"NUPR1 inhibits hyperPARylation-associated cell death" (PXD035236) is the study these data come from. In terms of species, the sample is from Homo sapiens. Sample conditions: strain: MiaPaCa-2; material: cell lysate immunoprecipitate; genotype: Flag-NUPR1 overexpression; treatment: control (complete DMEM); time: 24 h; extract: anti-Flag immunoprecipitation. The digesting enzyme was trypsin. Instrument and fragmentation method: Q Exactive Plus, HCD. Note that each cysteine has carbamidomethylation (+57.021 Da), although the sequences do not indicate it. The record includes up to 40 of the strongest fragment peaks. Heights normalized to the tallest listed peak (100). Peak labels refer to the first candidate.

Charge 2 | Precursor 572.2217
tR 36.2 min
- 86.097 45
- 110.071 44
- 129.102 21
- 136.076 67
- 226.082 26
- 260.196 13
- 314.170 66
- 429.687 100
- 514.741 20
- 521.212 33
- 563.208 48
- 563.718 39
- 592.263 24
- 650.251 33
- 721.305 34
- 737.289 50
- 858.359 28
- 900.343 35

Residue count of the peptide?
9 residues long.

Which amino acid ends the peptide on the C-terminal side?
Arginine, i.e. R.

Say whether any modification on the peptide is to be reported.
Modifications to report: none.

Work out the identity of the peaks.
521.212 is y4, 650.251 is y5 +E, 737.289 is y6 +S, 900.343 is y7 +Y, 226.082 is b2-H2O, 563.208 is p-H2O++, 563.718 is p-NH3++, 136.076 is imm. Y

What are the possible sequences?
QDYSEECGR [high]

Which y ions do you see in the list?
y4, y5, y6 and y7.

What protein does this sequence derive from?
Phostensin (PPP1R18, Q6NYC8), residues 270 to 278.